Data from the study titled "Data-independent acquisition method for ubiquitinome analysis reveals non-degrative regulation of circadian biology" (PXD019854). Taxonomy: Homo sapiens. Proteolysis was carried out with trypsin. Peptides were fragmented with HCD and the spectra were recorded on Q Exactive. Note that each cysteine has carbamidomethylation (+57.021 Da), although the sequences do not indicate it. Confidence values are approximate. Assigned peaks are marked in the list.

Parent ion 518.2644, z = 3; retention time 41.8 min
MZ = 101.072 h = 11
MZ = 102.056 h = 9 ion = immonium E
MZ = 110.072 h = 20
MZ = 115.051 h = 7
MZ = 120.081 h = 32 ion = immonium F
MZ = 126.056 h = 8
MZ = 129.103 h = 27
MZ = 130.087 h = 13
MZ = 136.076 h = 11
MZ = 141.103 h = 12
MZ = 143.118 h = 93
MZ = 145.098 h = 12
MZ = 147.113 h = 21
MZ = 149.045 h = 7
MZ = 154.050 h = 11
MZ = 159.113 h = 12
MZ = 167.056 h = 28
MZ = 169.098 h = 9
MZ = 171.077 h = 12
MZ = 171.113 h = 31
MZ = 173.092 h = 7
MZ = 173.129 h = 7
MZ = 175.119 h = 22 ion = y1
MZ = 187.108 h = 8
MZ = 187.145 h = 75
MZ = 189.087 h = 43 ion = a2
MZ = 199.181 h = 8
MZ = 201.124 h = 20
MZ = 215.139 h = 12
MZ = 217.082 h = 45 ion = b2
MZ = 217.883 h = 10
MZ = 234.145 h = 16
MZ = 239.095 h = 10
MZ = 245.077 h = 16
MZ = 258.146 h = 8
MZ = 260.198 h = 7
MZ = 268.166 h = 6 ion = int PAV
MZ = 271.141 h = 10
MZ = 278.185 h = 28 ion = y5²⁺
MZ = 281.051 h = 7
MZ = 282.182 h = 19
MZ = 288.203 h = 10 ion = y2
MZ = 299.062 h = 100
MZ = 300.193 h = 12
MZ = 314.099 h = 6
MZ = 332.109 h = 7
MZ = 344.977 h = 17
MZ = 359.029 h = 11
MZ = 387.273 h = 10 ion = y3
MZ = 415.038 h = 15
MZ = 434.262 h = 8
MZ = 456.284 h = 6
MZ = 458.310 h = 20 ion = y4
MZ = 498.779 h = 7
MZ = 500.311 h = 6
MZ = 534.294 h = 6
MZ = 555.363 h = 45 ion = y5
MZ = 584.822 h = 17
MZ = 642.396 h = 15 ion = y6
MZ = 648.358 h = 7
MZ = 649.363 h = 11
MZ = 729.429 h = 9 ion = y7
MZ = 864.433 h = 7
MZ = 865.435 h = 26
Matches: {"SEFK[GG]M[Oxidation]ASSPAVLR": "99%"}
Modified residues: a diglycine remnant of ubiquitin on K4 and oxidation on M5; Elemental formula: C66H109N19O22S; Mass error: -0.1 ppm; Share of listed intensity explained: 26%; Bonds covered: 8 of 12; Source protein: Acyl-coenzyme A thioesterase 2, mitochondrial (ACOT2, P49753); Protein positions: 17-29; Organism: Homo sapiens; Order not shown by the fragments: S1-E2, F3-A6